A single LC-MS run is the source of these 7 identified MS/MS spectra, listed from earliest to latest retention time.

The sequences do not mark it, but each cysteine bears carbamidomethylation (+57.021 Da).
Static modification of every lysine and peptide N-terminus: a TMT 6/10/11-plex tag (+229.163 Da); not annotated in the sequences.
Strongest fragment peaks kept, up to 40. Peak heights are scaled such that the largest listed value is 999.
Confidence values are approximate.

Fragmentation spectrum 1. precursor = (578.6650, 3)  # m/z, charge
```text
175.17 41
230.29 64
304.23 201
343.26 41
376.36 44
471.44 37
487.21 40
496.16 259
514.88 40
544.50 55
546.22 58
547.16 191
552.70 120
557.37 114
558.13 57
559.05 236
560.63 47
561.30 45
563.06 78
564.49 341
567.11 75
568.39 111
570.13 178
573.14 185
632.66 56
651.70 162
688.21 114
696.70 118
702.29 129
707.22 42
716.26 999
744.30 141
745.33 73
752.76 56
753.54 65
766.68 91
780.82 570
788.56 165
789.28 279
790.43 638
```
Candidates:
#1 LQSGEVTKEER (0.99)
Formula: C68[13C]8H130N18[15N]2O25
Precursor mass error: +0.4 ppm
Bond coverage: 8 of 10
Fragment annotation:
mz,ion
716.26,b9(2+)
790.43,y4
780.82,b10(2+)
496.16,y6(2+)
304.23,y2
651.70,b8(2+)
744.30,b5
696.70,y10(2+)
745.33,b5 isotope
632.66,y9(2+)
560.63,y7(2+)
175.17,y1
343.26,b1
471.44,b2

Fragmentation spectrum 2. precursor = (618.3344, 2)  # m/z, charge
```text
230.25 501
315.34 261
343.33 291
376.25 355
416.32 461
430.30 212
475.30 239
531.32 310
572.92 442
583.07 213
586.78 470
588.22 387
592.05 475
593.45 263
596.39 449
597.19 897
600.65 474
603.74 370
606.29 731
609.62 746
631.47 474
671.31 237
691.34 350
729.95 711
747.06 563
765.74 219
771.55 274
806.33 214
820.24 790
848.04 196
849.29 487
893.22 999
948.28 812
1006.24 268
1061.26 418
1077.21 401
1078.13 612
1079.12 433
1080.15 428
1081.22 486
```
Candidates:
#1 LSTCEQLR (0.99)
Formula: C48[13C]4H91N14[15N]O17S
Precursor mass error: -0.0 ppm
Bond coverage: 7 of 7
Fragment annotation:
mz,ion
893.22,y7
948.28,b6
820.24,b5
1061.26,b7
691.34,b4
531.32,b3
806.33,y6
430.30,b2

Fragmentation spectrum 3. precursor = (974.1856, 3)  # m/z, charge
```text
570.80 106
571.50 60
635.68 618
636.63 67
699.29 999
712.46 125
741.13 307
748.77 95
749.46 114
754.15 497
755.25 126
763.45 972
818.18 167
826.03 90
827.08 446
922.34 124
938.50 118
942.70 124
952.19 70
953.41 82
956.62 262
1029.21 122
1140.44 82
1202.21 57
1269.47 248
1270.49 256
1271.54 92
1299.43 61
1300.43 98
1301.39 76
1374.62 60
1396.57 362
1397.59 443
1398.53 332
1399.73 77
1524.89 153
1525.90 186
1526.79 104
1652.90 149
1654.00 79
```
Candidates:
#1 KAPAGQEEPGTPPSSPLSAEQLDR (0.90)
Formula: C120[13C]8H208N32[15N]2O43
Precursor mass error: +0.2 ppm
Bond coverage: 7 of 23
Fragment annotation:
mz,ion
699.29,y13(2+)
635.68,b8(2+)
1396.57,y13
1269.47,b8
818.18,y7
1524.89,b11
712.46,b10(2+)
938.50,b15-17(2+) or b15-18(2+)
749.46,y14(2+)
570.80,b7(2+)
1140.44,b7
1299.43,y12
1202.21,y11

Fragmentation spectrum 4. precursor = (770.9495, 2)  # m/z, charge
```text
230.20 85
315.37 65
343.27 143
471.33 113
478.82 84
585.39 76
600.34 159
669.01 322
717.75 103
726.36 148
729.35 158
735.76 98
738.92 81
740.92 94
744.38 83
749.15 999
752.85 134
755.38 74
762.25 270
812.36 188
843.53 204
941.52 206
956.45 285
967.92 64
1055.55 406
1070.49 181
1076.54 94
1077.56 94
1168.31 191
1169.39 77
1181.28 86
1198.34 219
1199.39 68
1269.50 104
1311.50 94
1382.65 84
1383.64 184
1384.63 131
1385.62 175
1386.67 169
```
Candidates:
#1 LQEENLVITPR (0.99)
Formula: C65[13C]4H118N17[15N]O21
Precursor mass error: +1.4 ppm
Bond coverage: 8 of 10
Fragment annotation:
mz,ion
1055.55,b7
956.45,b6
762.25,parent-18(2+)
941.52,y8
843.53,b5
812.36,y7
1070.49,y9
600.34,b3
729.35,b4
343.27,b1
471.33,b2
1269.50,b9
585.39,y5
315.37,a1

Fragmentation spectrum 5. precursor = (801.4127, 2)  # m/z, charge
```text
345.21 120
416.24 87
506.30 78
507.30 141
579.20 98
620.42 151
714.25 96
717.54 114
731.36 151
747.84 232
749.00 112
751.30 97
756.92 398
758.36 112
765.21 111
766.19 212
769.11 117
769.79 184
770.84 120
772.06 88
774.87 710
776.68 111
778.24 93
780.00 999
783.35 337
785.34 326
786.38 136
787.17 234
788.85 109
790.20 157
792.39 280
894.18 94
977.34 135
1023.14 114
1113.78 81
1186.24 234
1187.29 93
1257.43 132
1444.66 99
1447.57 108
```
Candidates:
#1 DAPAFYELQYR (0.90)
Formula: C72[13C]4H109N16[15N]O21
Precursor mass error: +1.2 ppm
Bond coverage: 5 of 10
Fragment annotation:
mz,ion
792.39,parent-18(2+)
1186.24,y9
731.36,b5
1257.43,y10
345.21,b1
1023.14,b7
579.20,y4
894.18,b6
1187.29,y9 isotope
416.24,b2

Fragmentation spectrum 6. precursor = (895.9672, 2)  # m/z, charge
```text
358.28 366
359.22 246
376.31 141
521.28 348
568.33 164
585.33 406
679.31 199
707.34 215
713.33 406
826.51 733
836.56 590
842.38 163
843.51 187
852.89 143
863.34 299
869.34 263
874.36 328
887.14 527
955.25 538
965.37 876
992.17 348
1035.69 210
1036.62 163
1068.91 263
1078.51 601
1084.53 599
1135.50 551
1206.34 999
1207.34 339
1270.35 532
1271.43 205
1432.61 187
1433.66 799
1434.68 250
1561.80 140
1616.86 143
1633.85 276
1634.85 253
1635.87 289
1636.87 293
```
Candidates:
#1 QYWEELGAPEALR (0.99)
Formula: C79[13C]4H124N19[15N]O24
Precursor mass error: -0.2 ppm
Bond coverage: 10 of 12
Fragment annotation:
mz,ion
965.37,b5
1433.66,y12
826.51,y8
1078.51,b6
1084.53,y10
836.56,b4
1135.50,b7
887.14,parent-18(2+)
713.33,y7
585.33,y5
358.28,b1
521.28,b2
1434.68,y12 isotope
359.22,y3
707.34,b3
679.31,a3
1432.61,b10
568.33,y5-17
1616.86,b12

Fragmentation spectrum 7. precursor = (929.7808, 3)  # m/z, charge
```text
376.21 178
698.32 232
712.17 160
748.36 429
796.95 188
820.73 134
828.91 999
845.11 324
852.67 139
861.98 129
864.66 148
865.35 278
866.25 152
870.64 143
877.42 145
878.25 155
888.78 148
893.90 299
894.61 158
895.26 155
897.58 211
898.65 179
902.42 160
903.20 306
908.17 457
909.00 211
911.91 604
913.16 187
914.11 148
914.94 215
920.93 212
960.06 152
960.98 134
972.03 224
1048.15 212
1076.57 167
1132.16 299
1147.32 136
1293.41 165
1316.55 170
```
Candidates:
#1 LAM[Oxidation]DLPGHADEVYAVDWSPDGQR (0.90)
Formula: C119[13C]4H184N31[15N]O40S
Precursor mass error: +1.2 ppm
Bond coverage: 4 of 22
Fragment annotation:
mz,ion
748.36,b12(2+)
845.11,y7
865.35,b14(2+)
698.32,b11(2+)
972.03,b16(2+)
1293.41,y11

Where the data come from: The sample analysed here came from Homo sapiens. Conditions of this sample: run type: fraction series; material: hiPSC-derived pancreatic endocrine cells and adult pancreatic islets (mixed in TMT pool); extract: basic pH reversed-phase peptide fraction. The peptides result from digestion with trypsin. Fragmentation was carried out by CID, with Orbitrap Fusion as the instrument. Fragment m/z values are accurate only to about 0.5.